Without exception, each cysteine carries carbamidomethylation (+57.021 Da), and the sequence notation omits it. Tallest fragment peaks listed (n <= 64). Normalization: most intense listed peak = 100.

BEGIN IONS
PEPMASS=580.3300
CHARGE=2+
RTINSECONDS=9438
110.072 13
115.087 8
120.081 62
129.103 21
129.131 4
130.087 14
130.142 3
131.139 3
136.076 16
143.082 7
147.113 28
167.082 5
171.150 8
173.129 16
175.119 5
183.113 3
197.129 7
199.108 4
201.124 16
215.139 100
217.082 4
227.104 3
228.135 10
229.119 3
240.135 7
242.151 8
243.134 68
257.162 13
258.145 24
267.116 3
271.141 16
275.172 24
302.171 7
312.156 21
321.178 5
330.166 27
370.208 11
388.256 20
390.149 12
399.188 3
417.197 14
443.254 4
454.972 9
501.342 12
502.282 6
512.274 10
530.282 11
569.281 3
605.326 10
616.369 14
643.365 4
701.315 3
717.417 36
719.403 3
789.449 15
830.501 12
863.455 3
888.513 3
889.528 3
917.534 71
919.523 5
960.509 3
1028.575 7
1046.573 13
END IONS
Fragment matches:
147.113 y1 +K
275.172 y2 +Q
388.256 y3 +I
501.342 y4 +I
616.369 y5 +D
717.417 y6 +T
830.501 y7 +L
917.534 y8 +S
1046.573 y9 +E
243.134 b2 +LE
330.166 b3 +S
443.254 b4 +L
129.103 y1-H2O
130.087 y1-NH3
257.162 y2-H2O
258.145 y2-NH3
312.156 b3-H2O
215.139 a2
302.171 a3
173.129 int(SL-CO)
183.113 int(SL-H2O)
201.124 int(SL)
217.082 int(ES)
229.119 int(DI)
242.151 int(IQ)
417.197 int(SLTD)
Best hit: LESLTDIIQK - 90%
Modified residues: none; Elemental formula: C51H90N12O18; Calculated monoisotopic mass: 1158.6496 Da; Explained intensity: 65%; Cleavages seen: 9 of 9; Protein: Rhotekin-2 (RTKN2, Q8IZC4); Location: 439-448; Species: Homo sapiens; Neutral mass: 1158.645 Da; Residues whose order the peaks leave open: none

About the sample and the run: The origin of the sample is Homo sapiens. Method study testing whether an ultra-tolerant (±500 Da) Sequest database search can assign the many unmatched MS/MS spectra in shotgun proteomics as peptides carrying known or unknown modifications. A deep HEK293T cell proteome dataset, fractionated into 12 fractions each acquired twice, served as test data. Sample details: strain: HEK293T; material: cells; method: Q Exactive, data-dependent MS/MS. Digestion was done with trypsin. Fragmentation: HCD.